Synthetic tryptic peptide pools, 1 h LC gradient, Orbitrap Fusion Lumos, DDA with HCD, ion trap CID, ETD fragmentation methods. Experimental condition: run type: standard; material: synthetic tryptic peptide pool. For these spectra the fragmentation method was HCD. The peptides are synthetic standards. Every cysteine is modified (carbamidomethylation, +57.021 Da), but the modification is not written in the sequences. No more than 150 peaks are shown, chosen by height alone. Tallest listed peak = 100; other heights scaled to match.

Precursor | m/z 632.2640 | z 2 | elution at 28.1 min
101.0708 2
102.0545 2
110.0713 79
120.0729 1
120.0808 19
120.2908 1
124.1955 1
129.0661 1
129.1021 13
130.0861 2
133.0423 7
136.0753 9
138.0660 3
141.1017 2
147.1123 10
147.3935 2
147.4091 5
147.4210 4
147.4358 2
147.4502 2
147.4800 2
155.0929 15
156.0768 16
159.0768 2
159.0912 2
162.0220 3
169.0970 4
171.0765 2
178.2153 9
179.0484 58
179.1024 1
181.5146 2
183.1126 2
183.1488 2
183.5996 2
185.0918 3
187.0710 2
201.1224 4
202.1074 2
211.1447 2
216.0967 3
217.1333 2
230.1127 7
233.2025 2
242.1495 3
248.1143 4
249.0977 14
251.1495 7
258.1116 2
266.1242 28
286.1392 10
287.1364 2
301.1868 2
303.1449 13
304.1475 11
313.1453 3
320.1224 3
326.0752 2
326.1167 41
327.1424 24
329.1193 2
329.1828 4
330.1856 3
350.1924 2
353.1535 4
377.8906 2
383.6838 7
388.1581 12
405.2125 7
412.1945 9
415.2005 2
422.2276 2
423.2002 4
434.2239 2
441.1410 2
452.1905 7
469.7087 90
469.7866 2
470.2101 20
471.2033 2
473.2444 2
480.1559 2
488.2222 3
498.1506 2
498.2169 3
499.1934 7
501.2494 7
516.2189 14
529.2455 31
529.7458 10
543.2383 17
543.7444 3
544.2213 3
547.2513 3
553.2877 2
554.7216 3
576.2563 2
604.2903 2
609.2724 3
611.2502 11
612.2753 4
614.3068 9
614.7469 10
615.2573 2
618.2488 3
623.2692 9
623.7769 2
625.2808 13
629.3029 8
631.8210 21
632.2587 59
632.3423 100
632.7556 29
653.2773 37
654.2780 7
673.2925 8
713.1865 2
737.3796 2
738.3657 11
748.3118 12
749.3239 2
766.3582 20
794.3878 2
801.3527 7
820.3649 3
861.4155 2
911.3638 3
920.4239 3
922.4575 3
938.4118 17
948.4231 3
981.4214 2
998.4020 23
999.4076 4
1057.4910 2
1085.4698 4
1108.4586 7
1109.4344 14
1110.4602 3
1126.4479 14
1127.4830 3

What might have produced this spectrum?
HQSYHIGDFC
Certainty: confident, 99%
Also possible: -

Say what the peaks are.
469.7087	b8^2
110.0713	imm(H)
632.2587	precursor^2
179.0484	y1
326.1167	y2
653.2773	b5
632.7556	precursor^2 iso1
266.1242	b2
327.1424	b5^2
998.4020	y8
766.3582	b6
470.2101	b8^2 iso1
120.0808	imm(F)
543.2383	b9^2
938.4118	b8
516.2189	b4
1109.4344	y9-17
249.0977	b2-17
1126.4479	y9
625.2808	a5
748.3118	y6
388.1581	int(SYH)
738.3657	a6
611.2502	y5
286.1392	int(IGD)
412.1945	b7^2
136.0753	imm(Y)
383.6838	b6^2
501.2494	int(SYHI)
133.0423	imm(C(cam))
1108.4586	y9-18
251.1495	int(HI)
499.1934	b4-17
654.2780	b5 iso1
1085.4698	b9
353.1535	b3
999.4076	y8 iso1
423.2002	int(HIGD)
248.1143	b2-18
543.7444	b9^2 iso1
320.1224	int(GDF)
488.2222	a4
554.7216	y9-18^2
911.3638	y7
216.0967	int(QS)
749.3239	y6 iso1
441.1410	y3
1057.4910	a9
101.0708	imm(Q)
480.1559	y4-18

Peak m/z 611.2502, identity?
The identity of the m/z 611.2502 peak is y5: the last 5 residues (IGDFC), charge 1+.

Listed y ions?
y1, y2, y3, y5, y6, y7, y8 and y9.